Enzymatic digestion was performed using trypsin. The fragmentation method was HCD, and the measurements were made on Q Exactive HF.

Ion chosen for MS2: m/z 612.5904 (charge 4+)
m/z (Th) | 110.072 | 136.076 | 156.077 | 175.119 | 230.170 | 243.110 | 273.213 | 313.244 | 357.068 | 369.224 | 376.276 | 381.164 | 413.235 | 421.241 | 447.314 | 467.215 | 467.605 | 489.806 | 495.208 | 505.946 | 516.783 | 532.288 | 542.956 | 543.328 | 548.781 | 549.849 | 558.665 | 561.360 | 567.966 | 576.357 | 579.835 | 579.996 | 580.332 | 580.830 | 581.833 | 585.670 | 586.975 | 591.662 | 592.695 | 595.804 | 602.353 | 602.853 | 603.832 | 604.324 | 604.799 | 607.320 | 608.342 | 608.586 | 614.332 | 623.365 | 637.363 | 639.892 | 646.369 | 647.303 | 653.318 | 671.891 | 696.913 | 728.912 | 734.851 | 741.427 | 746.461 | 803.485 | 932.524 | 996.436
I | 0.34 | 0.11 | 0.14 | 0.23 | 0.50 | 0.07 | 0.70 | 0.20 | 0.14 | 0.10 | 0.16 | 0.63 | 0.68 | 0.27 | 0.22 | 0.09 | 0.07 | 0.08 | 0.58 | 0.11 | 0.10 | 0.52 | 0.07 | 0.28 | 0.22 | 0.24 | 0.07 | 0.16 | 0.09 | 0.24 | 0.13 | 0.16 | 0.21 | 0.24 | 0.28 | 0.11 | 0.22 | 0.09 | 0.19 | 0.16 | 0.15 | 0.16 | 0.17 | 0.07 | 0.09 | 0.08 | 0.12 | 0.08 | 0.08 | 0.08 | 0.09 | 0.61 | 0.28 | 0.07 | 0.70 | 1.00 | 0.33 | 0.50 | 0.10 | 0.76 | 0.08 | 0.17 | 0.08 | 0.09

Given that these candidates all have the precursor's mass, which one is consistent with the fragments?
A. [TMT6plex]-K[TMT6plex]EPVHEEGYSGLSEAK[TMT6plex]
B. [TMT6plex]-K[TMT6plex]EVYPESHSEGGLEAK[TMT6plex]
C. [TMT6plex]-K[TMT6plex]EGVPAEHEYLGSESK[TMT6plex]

[TMT6plex]-K[TMT6plex]EVYPESHSEGGLEAK[TMT6plex] (B). Matched b and y ion counts: 3 for A, 12 for B and 1 for C.

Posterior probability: 99%
Identified fragments: intact tag (230.170); imm(H) (110.072); b7^2 (646.369); y3 (576.357); b12^3 (586.975); y2 (447.314); y6 (803.485); y1 (376.276); b6^2 (602.853); b9^3 (505.946); imm(Y) (136.076); b11^3 (567.966); b7-H2O^2 (637.363); y7 (932.524); b4^2 (489.806); y5 (746.461)